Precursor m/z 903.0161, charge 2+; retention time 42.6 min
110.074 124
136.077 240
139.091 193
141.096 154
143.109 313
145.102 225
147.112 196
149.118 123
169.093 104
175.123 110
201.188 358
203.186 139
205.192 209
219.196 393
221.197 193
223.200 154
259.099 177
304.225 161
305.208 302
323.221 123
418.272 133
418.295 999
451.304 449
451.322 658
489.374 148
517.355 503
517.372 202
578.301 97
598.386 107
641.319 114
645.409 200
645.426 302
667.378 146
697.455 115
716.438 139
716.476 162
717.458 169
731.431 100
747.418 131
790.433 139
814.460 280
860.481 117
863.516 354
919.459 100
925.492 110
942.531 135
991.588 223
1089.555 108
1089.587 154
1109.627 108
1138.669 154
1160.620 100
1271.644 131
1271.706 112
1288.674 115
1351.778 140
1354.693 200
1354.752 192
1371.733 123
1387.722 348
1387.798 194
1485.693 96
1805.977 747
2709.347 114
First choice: [iTRAQ8plex]-LVQAFQFTDK[iTRAQ8plex]
Match confidence: secure, 99%
Modifications: an iTRAQ 8-plex tag on the N-terminus and an iTRAQ 8-plex tag on K10
Formula: C70[13C]14H133N19[15N]2O22
Theoretical neutral mass: 1804.0344 Da
Error: -9.3 ppm
Matched intensity: 32%
Bonds covered: 8 of 9
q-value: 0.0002
Protein match: Peroxiredoxin-1 (PRDX1, A0ABI8A017)
Position in protein: 174-183
Organism: Felis catus
Peak annotations: y1 (451.322), y4 (814.460), y5 (942.531), y6 (1089.587), y7 (1160.620), y8 (1288.674), b1 (418.295), b2 (517.372), b3 (645.426), b5 (863.516), b6 (991.588), b7 (1138.669), b9 (1354.752), y5-17 (925.492), y8-17 (1271.644), a2 (489.374)

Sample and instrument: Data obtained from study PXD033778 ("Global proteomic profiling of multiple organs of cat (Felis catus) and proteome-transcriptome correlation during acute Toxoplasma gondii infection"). The sample comes from Felis catus. Tissue lysed in urea/thiourea, trypsin digestion, 8-plex iTRAQ labelling, SCX into 20 fractions, nanoLC on C18, TripleTOF 5600 data-dependent acquisition. The digesting enzyme was trypsin. Spectra from TripleTOF 5600.